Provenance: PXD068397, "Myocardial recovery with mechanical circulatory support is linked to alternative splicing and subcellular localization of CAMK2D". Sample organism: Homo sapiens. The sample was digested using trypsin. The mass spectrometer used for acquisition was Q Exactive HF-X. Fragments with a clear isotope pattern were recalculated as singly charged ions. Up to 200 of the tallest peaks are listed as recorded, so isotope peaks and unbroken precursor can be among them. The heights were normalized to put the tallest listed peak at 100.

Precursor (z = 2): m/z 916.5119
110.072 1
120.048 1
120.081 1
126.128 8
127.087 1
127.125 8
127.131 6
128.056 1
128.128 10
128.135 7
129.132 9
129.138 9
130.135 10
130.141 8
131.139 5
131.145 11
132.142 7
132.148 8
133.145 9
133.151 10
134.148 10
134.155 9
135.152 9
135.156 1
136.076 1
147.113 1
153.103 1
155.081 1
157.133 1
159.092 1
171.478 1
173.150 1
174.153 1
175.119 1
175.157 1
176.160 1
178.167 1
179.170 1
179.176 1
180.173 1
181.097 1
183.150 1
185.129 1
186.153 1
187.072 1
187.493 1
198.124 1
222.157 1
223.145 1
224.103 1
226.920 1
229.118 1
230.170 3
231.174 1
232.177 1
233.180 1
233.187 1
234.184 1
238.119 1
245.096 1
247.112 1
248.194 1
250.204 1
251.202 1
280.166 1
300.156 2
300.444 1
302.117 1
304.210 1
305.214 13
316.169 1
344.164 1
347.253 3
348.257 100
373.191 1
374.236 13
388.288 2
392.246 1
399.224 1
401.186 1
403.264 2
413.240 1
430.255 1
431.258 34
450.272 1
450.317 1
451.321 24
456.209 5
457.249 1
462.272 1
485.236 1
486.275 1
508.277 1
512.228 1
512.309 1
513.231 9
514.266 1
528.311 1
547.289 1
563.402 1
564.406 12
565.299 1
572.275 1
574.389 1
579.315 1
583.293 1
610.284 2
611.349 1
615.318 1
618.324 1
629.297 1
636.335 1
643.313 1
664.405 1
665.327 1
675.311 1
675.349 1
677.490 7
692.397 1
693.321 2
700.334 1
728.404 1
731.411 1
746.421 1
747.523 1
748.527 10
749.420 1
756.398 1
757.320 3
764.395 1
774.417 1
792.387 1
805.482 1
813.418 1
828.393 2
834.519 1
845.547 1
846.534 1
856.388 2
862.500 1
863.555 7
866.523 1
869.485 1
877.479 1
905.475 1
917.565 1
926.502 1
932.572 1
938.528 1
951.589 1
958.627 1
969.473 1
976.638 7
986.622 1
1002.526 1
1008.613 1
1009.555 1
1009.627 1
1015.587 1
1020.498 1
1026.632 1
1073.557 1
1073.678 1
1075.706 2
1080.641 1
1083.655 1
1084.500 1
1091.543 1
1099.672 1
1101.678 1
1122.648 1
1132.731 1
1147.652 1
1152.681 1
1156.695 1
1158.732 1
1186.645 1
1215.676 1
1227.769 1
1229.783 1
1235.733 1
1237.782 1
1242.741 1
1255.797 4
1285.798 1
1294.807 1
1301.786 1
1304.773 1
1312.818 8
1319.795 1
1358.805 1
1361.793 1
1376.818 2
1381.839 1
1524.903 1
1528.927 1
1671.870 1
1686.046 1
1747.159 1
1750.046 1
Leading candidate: (tmtpro)-C(triox)GPM(ox)VLDALIK(tmtpro) (good)
Modified residues: a TMTpro tag on the N-terminus, trioxidation on C1, oxidation on M4 and a TMTpro tag on K11
Theoretical neutral mass: 1831.0080 Da
Error: +0.7 ppm
Share of listed intensity explained: 59%
Protein match: Succinate dehydrogenase [ubiquinone] iron-sulfur subunit, mitochondrial (SDHB, P21912)
Protein positions: 68-78
Protein's organism: Homo sapiens
Fragment assignments:
451.32 y1
305.21 tag ion
564.41 y2
131.15 reporter ion
748.53 y4
134.15 reporter ion
130.14 reporter ion
128.13 reporter ion
133.15 reporter ion
513.23 b2
133.15 reporter ion
134.16 reporter ion
129.14 reporter ion
129.13 reporter ion
135.15 reporter ion
127.13 reporter ion
130.14 reporter ion
132.15 reporter ion
126.13 reporter ion
1312.82 y10-CH4SO
677.49 y3
863.56 y5
132.14 reporter ion
976.64 y6
128.14 reporter ion
127.13 reporter ion
456.21 b1
131.14 reporter ion
1255.80 y9-CH4SO
757.32 b4
828.39 a5
693.32 b4-CH4SO
1376.82 y10
610.28 b3
856.39 b5
1075.71 y7
300.16 int(LDA)
344.16 int(PM(ox)V)
1319.80 y9
572.28 int(PM(ox)VLD)
413.24 int(LDAL)
401.19 int(GPM(ox)V)
457.25 int(PM(ox)VL)
643.31 int(PM(ox)VLDA)
302.12 int(GPM(ox))
485.24 a2
958.63 y6-H2O
399.22 int(VLDA)
1358.81 y10-H2O
792.39 b5-CH4SO
845.55 y5-H2O
1084.50 b7
969.47 b6
905.48 b6-CH4SO
846.53 y5-NH3
1020.50 b7-CH4SO
1091.54 b8-CH4SO
1301.79 y9-H2O
135.16 reporter ion